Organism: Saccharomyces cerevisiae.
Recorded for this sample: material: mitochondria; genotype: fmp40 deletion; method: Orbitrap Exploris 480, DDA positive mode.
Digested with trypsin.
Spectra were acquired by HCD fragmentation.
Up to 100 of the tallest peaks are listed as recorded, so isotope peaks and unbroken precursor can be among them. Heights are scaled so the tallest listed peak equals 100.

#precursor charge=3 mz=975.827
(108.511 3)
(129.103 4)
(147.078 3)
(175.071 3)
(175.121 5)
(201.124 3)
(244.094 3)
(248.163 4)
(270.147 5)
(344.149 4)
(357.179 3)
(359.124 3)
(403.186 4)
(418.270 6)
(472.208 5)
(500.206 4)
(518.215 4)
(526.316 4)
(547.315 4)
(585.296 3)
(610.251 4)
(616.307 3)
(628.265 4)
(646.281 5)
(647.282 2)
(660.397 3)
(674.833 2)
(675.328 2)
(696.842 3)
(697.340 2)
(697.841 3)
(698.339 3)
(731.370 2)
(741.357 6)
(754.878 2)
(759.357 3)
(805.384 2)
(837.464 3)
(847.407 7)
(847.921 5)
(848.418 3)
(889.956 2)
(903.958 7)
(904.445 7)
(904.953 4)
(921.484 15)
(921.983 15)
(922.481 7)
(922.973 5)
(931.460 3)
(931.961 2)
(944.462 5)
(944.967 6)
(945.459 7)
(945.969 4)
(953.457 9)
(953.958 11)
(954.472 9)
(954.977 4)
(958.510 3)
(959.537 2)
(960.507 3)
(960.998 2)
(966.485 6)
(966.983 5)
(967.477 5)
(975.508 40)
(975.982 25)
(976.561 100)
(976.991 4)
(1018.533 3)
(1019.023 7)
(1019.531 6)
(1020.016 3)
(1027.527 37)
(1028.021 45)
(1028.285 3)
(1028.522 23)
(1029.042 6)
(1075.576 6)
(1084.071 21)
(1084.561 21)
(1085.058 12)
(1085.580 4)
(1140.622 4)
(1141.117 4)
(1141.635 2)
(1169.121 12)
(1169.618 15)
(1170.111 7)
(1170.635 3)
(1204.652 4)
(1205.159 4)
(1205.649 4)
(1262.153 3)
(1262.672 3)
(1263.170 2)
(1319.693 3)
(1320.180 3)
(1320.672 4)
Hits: {"SSIDDAGIIPDGTINERPNHYIEGITK": 0.99}
Modified residues: none; Elemental formula: C126H201N35O45; Theoretical neutral mass: 2924.4516 Da; Backbone bonds with an ion: 12 of 26; Source protein: Phosphatidate cytidylyltransferase, mitochondrial (TAM41, P53230); Residues: 36-62; Taxon: Saccharomyces cerevisiae; Observed mass: 2924.459 Da
Fragment assignments: y1-H2O (129.103) | a2 (147.078) | b2 (175.071) | y4-NH3 2+ (201.124) | internal NE (244.094) | y2 (248.163) | b3-H2O (270.147) | internal IDD (344.149) | internal INE (357.179) | internal DDAG (359.124) | b4 (403.186) | y4 (418.270) | b5-H2O (500.206) | b5 (518.215) | y5 (547.315) | b7-H2O (628.265) | b7 (646.281) | b7 iso1 (647.282) | y6 (660.397) | b8-H2O (741.357) | b8 (759.357) | y16 2+ (921.484) | y16 2+ iso1 (921.983) | y16 2+ iso2 (922.481) | y18-H2O 2+ (1018.533) | y18-NH3 2+ (1019.023) | y18-NH3 2+ iso1 (1019.531) | y18 2+ (1027.527) | y18 2+ iso1 (1028.021) | y18 2+ iso2 (1028.522) | y19 2+ (1084.071) | y20 2+ (1140.622) | y20 2+ iso1 (1141.117) | y21 2+ (1169.121) | y21 2+ iso1 (1169.618) | y21 2+ iso2 (1170.111) | y22 2+ (1204.652) | y22 2+ iso1 (1205.159) | y23 2+ (1262.153)